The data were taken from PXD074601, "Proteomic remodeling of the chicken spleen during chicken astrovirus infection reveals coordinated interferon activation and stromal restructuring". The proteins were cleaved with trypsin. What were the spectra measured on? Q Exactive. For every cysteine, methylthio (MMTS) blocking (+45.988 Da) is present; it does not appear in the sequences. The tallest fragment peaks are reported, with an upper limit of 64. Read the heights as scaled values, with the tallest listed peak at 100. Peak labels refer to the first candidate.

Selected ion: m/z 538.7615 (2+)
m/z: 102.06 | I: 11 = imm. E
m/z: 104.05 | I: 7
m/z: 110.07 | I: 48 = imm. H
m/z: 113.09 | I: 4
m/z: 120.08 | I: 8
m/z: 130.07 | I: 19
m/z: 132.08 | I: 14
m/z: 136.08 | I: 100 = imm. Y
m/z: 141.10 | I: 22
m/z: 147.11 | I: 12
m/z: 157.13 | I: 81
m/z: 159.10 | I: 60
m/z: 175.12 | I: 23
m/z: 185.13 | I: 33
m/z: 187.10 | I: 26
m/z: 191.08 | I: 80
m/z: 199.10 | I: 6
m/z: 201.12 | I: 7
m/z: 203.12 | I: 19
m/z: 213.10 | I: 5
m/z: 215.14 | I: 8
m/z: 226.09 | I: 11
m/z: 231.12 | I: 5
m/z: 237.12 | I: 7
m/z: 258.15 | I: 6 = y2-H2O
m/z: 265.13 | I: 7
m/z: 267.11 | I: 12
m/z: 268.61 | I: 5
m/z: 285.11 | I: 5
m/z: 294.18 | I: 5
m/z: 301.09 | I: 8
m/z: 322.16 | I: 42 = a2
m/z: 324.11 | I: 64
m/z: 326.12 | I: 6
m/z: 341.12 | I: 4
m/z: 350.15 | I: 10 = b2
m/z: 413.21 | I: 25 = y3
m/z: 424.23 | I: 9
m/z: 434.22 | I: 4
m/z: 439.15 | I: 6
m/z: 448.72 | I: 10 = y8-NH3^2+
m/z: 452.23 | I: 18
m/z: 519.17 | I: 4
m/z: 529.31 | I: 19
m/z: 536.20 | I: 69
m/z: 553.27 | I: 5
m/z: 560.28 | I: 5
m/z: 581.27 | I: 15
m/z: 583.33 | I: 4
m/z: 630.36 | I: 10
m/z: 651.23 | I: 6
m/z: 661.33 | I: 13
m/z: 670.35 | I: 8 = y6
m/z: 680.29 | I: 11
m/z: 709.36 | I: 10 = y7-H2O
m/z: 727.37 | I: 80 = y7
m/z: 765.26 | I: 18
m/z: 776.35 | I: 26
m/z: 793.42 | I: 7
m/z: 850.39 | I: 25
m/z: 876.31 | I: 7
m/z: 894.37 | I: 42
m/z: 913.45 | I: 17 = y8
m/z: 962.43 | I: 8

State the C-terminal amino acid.
Lysine, i.e. K.

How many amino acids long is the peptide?
9 residues in total.

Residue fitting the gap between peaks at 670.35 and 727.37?
With a residue mass of 57.02, glycine (G) matches the gap of 57.02.

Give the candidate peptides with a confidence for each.
- YWGSGLHEK - probable